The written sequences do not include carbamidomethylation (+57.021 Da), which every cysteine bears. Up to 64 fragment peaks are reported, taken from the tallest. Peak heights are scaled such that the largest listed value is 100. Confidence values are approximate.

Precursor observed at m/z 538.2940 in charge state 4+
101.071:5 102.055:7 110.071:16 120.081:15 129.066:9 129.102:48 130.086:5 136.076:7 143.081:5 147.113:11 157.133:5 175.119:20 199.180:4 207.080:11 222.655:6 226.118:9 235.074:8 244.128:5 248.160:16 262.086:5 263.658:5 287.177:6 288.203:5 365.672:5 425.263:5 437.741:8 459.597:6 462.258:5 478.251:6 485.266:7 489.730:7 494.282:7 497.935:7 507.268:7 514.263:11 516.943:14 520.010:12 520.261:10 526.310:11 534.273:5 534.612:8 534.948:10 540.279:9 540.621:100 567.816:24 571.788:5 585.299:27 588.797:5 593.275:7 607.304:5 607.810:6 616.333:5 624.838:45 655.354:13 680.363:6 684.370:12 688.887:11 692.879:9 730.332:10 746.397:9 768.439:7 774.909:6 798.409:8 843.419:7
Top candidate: (+43.01)-FKVLAGDKNFITAEELRR
Confidence: probable
Modifications: carbamylation on the N-terminus
Calculated monoisotopic mass: 2149.1644 Da
Share of listed intensity explained: 43%
Observed mass: 2149.147 Da
Order not shown by the fragments: F1-L4, T12-E14, L16-R17
Annotated peaks: y1 +R (175.119), y3²⁺ +LR (222.655), y4²⁺ +E (287.177), y7²⁺ +TAE (437.741), y8²⁺ +I (494.282), y9²⁺ +F (567.816), y10²⁺ +N (624.838), y11²⁺ +K (688.887), y11³⁺ (459.597), y12²⁺ +D (746.397), y12³⁺ (497.935), y13²⁺ +G (774.909), y13³⁺ (516.943), y14³⁺ +A (540.621), AG-CO internal (101.071), AG internal (129.066), DK internal (244.128), E immonium (102.055), F immonium (120.081)

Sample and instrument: The sample derives from Homo sapiens. Fragmentation type: HCD.